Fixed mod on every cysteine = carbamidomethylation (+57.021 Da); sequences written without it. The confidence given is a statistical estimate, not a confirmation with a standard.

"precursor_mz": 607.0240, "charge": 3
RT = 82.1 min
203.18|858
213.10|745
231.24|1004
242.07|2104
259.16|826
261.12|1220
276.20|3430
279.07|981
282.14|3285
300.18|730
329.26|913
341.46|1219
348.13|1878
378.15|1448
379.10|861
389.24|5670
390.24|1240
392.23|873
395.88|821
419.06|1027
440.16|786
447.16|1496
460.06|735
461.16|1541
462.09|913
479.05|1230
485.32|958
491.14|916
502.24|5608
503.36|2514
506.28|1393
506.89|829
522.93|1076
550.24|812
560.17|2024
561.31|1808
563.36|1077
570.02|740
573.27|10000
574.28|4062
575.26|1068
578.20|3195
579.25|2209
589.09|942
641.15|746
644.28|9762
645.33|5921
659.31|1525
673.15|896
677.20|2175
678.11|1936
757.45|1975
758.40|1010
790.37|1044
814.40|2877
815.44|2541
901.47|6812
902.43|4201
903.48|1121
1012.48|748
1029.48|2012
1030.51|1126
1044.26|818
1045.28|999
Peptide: VSLFMVLQSGLAALLTR 99%
Elemental formula: C83H143N21O22S | Monoisotopic mass: 1818.0437 Da | Error: +3.5 ppm | Cleavages seen: 13 of 16 | Protein: Dimodular nonribosomal peptide synthase (dhbF, P45745) | Location: 1295-1311 | Protein's organism: Bacillus subtilis
Assignments:
573.27 → y5+
644.28 → y6+
901.47 → y9+
389.24 → y3+
502.24 → y4+
902.43 → y9+ iso1
574.28 → y5+ iso1
276.20 → y2+
282.14 → b3-H2O+
578.20 → b5+
814.40 → y8+
677.20 → b6+
560.17 → b5-H2O+
1029.48 → y10+
757.45 → y7+
659.31 → b6-H2O+ or b13++
447.16 → b4+
390.24 → y3+ iso1
1030.51 → y10+ iso1
522.93 → b10-H2O++
790.37 → b7+
758.40 → y7+ iso1
550.24 → a5+
1012.48 → y10-NH3+
460.06 → b8++
300.18 → b3+

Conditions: Material from Bacillus subtilis subsp. subtilis NCIB 3610 = ATCC 6051 = DSM 10 was analysed. Recorded for this sample: strain: NCIB 3610; material: pellicle biofilm cells; time: 32 h. Protease: trypsin. Note that fragmentation was by HCD. Fragments were measured at unit resolution, so match them within 0.5 m/z.